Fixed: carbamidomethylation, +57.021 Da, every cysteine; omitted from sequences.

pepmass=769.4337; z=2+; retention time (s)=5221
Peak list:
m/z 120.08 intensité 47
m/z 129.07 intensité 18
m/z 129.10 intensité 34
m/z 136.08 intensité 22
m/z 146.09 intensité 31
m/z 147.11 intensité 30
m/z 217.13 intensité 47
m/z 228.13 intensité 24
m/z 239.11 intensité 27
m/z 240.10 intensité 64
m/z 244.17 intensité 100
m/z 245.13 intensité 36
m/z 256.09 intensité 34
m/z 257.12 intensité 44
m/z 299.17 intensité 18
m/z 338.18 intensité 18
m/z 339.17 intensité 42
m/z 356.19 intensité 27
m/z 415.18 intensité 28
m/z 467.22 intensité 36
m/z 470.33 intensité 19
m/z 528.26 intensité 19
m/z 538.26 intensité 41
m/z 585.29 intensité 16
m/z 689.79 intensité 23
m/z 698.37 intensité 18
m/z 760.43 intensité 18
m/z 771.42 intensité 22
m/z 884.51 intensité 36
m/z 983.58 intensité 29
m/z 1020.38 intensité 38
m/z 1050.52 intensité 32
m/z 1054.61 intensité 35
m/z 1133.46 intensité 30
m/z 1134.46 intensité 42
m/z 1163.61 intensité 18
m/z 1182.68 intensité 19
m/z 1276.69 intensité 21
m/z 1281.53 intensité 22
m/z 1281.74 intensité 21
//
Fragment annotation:
147.11 y_1 +K
244.17 y_2 +P
470.33 y_4 +LL
771.42 y_7 +DAD
884.51 y_8 +I
983.58 y_9 +V
1054.61 y_10 +A
1182.68 y_11 +Q
1281.74 y_12 +V
257.12 b_2 +QQ
356.19 b_3 +V
129.10 y_1-H2O
239.11 b_2-H2O
240.10 b_2-NH3
338.18 b_3-H2O
339.17 b_3-NH3
467.22 b_4-NH3
538.26 b_5-NH3
1050.52 b_10-H2O
1163.61 b_11-H2O
1276.69 b_12-H2O
760.43 precursor-H2O²⁺
228.13 internal QV
299.17 internal VQA
415.18 internal IDAD
Proposed peptide: QQVQAVIDADLLPK
P(correct): 99%
Chemical formula: C68H116N18O22; Precursor mass error: +1.1 ppm; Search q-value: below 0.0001; From protein: Importin subunit alpha (LOC113493033, A0A7E5VE87); Residues: 356-369; Protein's organism: Trichoplusia ni; Neutral mass: 1536.853 Da; Stretches of unproven order: D8-D10

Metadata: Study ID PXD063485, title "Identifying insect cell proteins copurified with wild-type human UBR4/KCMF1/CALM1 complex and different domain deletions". In terms of species, the sample is from Trichoplusia ni. Recorded for this sample: strain: High Five cells; material: purified recombinant human UBR4/KCMF1/CALM1 complex with copurified insect proteins; extract: HisTrap affinity and size-exclusion purification. The enzyme used for digestion was trypsin. Tandem mass spectra were obtained on Orbitrap Exploris 480 by means of HCD fragmentation.